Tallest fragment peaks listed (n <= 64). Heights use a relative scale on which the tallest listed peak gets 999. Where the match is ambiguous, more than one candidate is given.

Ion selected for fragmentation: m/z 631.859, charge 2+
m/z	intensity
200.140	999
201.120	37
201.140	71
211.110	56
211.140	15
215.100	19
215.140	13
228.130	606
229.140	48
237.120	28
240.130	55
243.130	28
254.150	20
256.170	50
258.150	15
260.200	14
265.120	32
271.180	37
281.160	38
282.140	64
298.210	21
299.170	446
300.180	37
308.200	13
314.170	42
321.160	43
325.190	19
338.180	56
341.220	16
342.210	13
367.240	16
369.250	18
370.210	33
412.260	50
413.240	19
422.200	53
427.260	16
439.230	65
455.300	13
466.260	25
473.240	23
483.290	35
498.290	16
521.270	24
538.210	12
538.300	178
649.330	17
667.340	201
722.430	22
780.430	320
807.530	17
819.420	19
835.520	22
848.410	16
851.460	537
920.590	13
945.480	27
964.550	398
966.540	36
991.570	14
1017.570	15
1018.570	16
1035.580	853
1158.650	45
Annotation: 200.140 -> a2, 211.110 -> b2-NH3, 228.130 -> b2, 265.120 -> int(TY), 271.180 -> a3, 281.160 -> b3-H2O, 282.140 -> b3-NH3, 298.210 -> int(IAL), 299.170 -> b3, 314.170 -> int(ALE), 321.160 -> y2-NH3, 338.180 -> y2, 369.250 -> int(IALA), 412.260 -> b4, 413.240 -> int(ALEV), 422.200 -> y3-NH3, 439.230 -> y3, 455.300 -> a5, 466.260 -> b5-NH3, 483.290 -> b5, 521.270 -> y4-NH3, 538.300 -> y4, 649.330 -> y5-H2O, 667.340 -> y5, 780.430 -> y6, 851.460 -> y7, 964.550 -> y8, 1017.570 -> y9-H2O, 1018.570 -> y9-NH3, 1035.580 -> y9
Sequences that fit:
* NIALALEVTYR - confident
PTMs: none
Monoisotopic mass: 1261.7030 Da
Explained intensity: 86%
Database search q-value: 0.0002
Source protein: ATP synthase peripheral stalk subunit b, mitochondrial (Atp5pb, P19511)
Protein positions: 173-183
Organism: Rattus norvegicus
Neutral mass: 1261.703 Da
Peptide ends: one end was not made by the enzyme

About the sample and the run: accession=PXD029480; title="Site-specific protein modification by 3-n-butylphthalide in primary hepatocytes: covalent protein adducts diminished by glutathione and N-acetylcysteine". The sample under study is from Rattus norvegicus. Proteins were digested with trypsin. Run on Q Exactive HF-X.